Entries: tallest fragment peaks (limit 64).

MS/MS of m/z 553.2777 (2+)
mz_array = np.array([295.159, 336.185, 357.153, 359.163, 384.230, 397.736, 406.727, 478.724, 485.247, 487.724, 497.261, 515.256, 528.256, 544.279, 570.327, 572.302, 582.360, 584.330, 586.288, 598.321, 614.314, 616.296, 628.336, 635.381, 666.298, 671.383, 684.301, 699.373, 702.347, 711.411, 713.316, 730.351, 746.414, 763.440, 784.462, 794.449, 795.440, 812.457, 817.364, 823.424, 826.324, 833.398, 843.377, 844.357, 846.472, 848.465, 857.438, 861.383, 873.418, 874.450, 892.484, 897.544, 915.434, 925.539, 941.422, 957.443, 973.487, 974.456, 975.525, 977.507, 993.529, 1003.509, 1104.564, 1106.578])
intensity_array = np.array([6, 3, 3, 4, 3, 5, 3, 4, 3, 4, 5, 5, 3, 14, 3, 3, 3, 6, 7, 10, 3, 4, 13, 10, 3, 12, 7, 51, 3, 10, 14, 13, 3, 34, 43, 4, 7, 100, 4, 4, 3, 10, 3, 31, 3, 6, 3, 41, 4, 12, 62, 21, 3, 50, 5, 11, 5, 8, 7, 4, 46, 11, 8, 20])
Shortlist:
1) QETRTNMLL (99%)
Mods: none; Chemical formula: C45H80N14O16S; Matched intensity: 23%; Backbone bonds with an ion: 8 of 8; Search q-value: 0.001; Protein's organism: Homo sapiens; Measured neutral mass: 1104.541 Da
Assigned peaks:
861.38	b7
844.36	b7-NH3
713.32	b6-NH3
544.28	prec-H2O++
730.35	b6
957.44	b8-NH3
833.40	a7
974.46	b8
848.47	y7
515.26	b4
497.26	b4-H2O
616.30	b5
977.51	y8
487.72	b8++
359.16	b3
478.72	b8-H2O++
843.38	b7-H2O
702.35	a6
357.15	b6-NH3++
Further peaks fit a co-eluting peptide: LTEQRALLY (2+), giving y2 295.16, b5 628.34, y5 635.38, b6 699.37, y6 763.44, b7 812.46, y7 892.48, b8 925.54, y8 993.53

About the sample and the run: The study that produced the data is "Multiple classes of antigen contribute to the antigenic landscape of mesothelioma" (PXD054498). Sampled organism(s): Homo sapiens. Sample conditions: material: pleural effusion cells; clinical group: epithelioid malignant pleural mesothelioma; extract: HLA class I peptides (W6/32 immunoprecipitation). Take into account that no protease digestion was applied to these peptides. Data were collected on Bruker Daltonics timsTOF series.